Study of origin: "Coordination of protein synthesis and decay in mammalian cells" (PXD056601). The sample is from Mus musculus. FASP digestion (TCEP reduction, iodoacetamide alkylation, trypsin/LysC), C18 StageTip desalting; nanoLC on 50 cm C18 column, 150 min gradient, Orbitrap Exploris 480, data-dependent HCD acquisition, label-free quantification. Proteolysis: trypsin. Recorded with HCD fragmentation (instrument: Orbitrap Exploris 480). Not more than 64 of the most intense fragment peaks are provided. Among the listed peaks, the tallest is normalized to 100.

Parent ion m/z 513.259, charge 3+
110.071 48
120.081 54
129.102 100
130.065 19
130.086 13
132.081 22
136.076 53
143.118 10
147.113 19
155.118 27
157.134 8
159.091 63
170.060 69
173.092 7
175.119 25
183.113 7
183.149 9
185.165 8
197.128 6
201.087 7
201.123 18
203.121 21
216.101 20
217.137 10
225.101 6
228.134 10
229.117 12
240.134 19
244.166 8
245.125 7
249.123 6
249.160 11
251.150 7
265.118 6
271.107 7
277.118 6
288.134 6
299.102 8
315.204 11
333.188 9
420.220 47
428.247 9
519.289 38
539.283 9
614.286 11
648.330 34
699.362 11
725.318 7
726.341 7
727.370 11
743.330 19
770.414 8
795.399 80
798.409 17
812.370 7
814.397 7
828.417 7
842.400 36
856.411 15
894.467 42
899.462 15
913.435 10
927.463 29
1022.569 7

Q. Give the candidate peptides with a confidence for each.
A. {"WEAEKVFEVSASR": 0.99}

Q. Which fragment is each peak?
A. 120.081 is imm(F); 159.091 is imm(W); 175.119 is y1+; 245.125 is y2-NH3+; 288.134 is a2+; 333.188 is y3+; 420.220 is y4+; 428.247 is internal-AEKV; 519.289 is y5+; 648.330 is y6+; 726.341 is b6-NH3+; 795.399 is y7+; 894.467 is y8+; 1022.569 is y9+